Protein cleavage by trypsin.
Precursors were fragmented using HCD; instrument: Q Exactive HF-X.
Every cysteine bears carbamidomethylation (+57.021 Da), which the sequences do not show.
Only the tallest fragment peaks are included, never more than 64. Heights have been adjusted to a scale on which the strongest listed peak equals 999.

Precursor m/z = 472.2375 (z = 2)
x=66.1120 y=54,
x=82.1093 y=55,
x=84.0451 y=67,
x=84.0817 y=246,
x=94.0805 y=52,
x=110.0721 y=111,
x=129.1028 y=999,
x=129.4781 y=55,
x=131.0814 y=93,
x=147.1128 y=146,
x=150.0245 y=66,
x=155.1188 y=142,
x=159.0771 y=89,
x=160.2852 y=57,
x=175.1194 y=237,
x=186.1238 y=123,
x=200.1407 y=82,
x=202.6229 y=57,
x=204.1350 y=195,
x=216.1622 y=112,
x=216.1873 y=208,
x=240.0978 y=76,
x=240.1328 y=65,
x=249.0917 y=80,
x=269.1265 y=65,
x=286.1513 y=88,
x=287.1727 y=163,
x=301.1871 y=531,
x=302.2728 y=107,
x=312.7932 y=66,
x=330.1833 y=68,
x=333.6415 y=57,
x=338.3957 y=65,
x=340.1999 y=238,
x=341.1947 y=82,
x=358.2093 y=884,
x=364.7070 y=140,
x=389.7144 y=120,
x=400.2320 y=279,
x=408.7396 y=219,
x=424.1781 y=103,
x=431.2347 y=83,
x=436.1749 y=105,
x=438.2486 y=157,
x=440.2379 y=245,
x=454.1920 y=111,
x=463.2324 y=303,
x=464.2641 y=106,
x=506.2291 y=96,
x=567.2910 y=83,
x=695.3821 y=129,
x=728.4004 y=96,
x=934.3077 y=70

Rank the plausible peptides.
* M[+15.9949]TKEPHGK 0.99

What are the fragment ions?
imm(E-H2O) (84.0451), imm(K-NH3) (84.0817), imm(H) (110.0721), y(1)-H2O (129.1028), y(1) (147.1128), y(2)-H2O (186.1238), y(2) (204.1350), b(2) (249.0917), y(3) (341.1947), y(7)-H2O(2+) (389.7144), y(4) (438.2486), precursor-CH4SO(2+) (440.2379), precursor-H2O(2+) (463.2324), b(4) (506.2291), y(5) (567.2910), y(6) (695.3821)

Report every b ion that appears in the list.
b2 and b4.

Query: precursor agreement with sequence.
m/z calculated: 472.2369. Resulting error: +1.2 ppm.

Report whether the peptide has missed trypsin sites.
1 missed, following K3.

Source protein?
Uncharacterized protein (Esi_0327_0008, D7FXF1), residues 38 to 45.